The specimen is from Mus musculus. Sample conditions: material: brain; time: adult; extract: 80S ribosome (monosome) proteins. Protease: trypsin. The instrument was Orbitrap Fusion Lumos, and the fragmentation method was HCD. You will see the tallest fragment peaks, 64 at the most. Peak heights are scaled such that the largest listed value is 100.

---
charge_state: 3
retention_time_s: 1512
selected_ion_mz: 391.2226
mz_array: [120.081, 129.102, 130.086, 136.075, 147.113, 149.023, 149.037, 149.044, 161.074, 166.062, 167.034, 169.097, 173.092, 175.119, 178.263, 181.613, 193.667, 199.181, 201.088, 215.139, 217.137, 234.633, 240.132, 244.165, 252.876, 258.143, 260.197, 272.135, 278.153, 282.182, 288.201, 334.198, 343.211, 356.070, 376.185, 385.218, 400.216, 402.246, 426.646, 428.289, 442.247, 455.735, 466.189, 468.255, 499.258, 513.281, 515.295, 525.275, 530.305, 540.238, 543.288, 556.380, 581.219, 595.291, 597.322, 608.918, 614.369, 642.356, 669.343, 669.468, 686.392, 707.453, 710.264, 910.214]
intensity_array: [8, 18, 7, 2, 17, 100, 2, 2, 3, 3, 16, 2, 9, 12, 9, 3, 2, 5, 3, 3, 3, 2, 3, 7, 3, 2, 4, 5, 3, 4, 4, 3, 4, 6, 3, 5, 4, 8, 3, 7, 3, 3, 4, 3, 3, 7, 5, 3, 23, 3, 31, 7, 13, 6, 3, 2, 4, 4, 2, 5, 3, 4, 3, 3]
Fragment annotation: 175.119 -> y1, 234.633 -> b4-H2O^2, 240.132 -> internal-TGV-H2O, 258.143 -> internal-TGV, 272.135 -> b2, 288.201 -> y2, 385.218 -> b3, 402.246 -> y3, 468.255 -> b4-H2O, 513.281 -> y4-NH3, 515.295 -> a5, 525.275 -> b5-H2O, 530.305 -> y4, 543.288 -> b5, 642.356 -> b6, 686.392 -> y6
Suggested sequence: RDLTGVQNLR [near certain]
Modified residues: none
Formula: C48H86N18O16
Calculated monoisotopic mass: 1170.6469 Da
Precursor error: -0.8 ppm
Share of listed intensity explained: 26%
Cleavages seen: 8 of 9
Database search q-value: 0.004
Observed mass: 1170.646 Da
Order not shown by the fragments: R1-D2